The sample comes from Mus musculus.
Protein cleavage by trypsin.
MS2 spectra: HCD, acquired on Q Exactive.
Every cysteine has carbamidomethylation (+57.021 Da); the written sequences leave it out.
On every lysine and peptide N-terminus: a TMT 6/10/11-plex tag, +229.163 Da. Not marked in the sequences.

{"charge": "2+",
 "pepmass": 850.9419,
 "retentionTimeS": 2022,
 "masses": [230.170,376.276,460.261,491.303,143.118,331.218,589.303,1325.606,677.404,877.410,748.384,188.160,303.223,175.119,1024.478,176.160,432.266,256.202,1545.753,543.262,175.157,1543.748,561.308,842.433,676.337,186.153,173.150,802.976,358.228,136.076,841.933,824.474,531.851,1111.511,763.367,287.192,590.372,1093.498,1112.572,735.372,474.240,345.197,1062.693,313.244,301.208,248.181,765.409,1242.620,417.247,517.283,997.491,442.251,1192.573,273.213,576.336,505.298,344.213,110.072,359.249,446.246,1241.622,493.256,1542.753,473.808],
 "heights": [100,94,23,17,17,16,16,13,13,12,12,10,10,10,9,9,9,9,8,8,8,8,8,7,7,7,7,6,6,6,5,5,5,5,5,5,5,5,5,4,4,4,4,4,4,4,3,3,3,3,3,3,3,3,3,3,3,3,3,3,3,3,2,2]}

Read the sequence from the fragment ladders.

Given a precursor m/z of 850.9419 and a charge of 2+, the neutral mass equals 1699.869 Da.

y-ion series, C-terminus onward, starting at 19.018 (water plus a proton):
y1 376.276: +357.258 = K(+229.16)
y2 491.303: +115.027 = D
y3 590.372: +99.069 = V
y4 677.404: +87.032 = S
y5 824.474: +147.070 = F
y? 1112.572: +288.098 = a gap consistent with C(+57.02) + Q
y? 1241.622: +129.050 = E
From the final y ion to the whole peptide (MH+): 459.25 = a gap consistent with E + T, or M + V, after taking off the terminal +229.16

b ions read from the N-terminal end; the starting point is a proton (1.007):
b1 331.218: +330.211 = T with the terminal +229.16
b2 460.261: +129.043 = E
b3 589.303: +129.042 = E
b4 676.337: +87.034 = S
b5 763.367: +87.030 = S
b6 877.410: +114.043 = N
b7 1024.478: +147.068 = F
b8 1111.511: +87.033 = S
b10 1325.606: +214.095 = a gap consistent with D + V
From the last b ion to the whole peptide (MH+ - H2O): 357.26 = K(+229.16)

TEESSNFSVDK matches; calculated mass 1699.867 Da.

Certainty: 99%
Peaks accounted for:
| m/z | ion |
|---|---|
| 376.276 | y1 |
| 491.303 | y2 |
| 590.372 | y3 |
| 677.404 | y4 |
| 824.474 | y5 |
| 1112.572 | y8 |
| 1241.622 | y9 |
| 331.218 | b1 |
| 460.261 | b2 |
| 589.303 | b3 |
| 676.337 | b4 |
| 763.367 | b5 |
| 877.410 | b6 |
| 1024.478 | b7 |
| 1111.511 | b8 |
| 1325.606 | b10 |
| 359.249 | y1-NH3 |
| 442.251 | b2-H2O |
| 1093.498 | b8-H2O |
| 1192.573 | b9-H2O |
| 303.223 | a1 |
| 432.266 | a2 |
| 561.308 | a3 |
| 735.372 | a5 |
| 841.933 | precursor-H2O^2 |
| 842.433 | precursor-NH3^2 |
| 230.170 | cleaved tag |
| 1242.620 | y9 iso1 |